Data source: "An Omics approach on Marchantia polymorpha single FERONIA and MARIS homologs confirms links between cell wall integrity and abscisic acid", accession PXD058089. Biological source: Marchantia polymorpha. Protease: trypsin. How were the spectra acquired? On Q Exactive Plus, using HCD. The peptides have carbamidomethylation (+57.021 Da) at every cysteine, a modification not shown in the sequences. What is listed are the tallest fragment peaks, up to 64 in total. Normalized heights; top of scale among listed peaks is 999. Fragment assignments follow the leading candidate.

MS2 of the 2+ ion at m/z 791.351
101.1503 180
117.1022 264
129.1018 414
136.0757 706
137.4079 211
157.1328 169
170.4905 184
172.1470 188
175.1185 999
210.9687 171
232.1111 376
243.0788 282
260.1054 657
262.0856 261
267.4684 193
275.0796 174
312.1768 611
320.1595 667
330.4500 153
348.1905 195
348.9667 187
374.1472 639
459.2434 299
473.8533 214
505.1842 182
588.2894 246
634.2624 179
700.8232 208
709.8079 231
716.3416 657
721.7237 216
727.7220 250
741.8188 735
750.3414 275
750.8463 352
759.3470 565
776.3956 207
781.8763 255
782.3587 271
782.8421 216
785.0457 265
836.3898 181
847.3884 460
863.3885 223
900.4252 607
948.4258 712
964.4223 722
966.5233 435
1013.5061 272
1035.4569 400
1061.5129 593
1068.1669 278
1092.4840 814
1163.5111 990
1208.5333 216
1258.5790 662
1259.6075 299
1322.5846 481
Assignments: y1 175.1185, a2 232.1111, b2 260.1054, y2 312.1768, b3 374.1472, y3 459.2434, y4 588.2894, b5 634.2624, y5 716.3416, y11^2 741.8188, prec-CH4SO^2 759.3470, prec-H2O^2 782.3587, prec-NH3^2 782.8421, y6 847.3884, y7 948.4258, y8 1061.5129, y9 1208.5333, y10 1322.5846
Call: VCNM(ox)LTMQEFHR
Confidence: 95%
Other candidates: n/a
Formula: C65H104N20O20S3
Calculated monoisotopic mass: 1580.6898 Da
Share of listed intensity explained: 40%
Bond coverage: 11 of 11
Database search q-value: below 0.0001
From protein: NADPH-protochlorophyllide oxidoreductase (AXG93_3825s1070, A0A176W842)
Position in protein: 282-293